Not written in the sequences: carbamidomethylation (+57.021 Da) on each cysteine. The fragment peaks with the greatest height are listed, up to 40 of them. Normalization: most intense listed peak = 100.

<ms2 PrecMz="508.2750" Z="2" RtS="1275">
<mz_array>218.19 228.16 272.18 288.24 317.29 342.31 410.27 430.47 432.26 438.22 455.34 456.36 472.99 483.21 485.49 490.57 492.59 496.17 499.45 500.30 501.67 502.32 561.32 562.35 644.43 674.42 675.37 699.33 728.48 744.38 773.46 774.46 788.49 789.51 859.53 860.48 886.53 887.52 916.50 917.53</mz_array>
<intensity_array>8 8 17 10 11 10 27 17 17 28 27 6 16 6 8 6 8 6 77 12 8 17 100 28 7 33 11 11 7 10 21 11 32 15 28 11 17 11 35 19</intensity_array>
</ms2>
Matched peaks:
m/z 218.19: y2 +AK
m/z 317.29: y3 +V
m/z 432.26: y4 +D
m/z 561.32: y5 +E
m/z 674.42: y6 +I
m/z 788.49: y7 +N
m/z 859.53: y8 +A
m/z 430.47: y8(2+)
m/z 916.50: y9 +G
m/z 228.16: b3 +VGA
m/z 342.31: b4 +N
m/z 455.34: b5 +I
m/z 699.33: b7 +ED
m/z 438.22: b5-17
m/z 499.45: precursor-18(2+)
m/z 456.36: b5+i
m/z 562.35: y5+i
m/z 675.37: y6+i
m/z 789.51: y7+i
m/z 860.48: y8+i
m/z 917.53: y9+i
Top hit: VGANIEDVAK [99%]
Chemical formula: C43H74N12O16
Calculated monoisotopic mass: 1014.5346 Da
Mass error: +0.9 ppm
Explained intensity: 70%
Protein: UDP-glucose 6-dehydrogenase (B2M23_18690, A0AAC9W4R6)
Location: 229-238
Neutral mass: 1014.535 Da
Order not fixed by the main ion series: A9-K10

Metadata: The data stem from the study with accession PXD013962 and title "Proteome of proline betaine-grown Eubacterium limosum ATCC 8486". Organism: Eubacterium limosum. Experimental condition: strain: ATCC 8486; material: cells; medium: defined medium with 50 mM proline betaine; treatment: growth substrate proline betaine. The proteins had been digested by trypsin. MS used: Orbitrap Fusion. Low-resolution MS/MS; allow 0.5 m/z on fragment masses.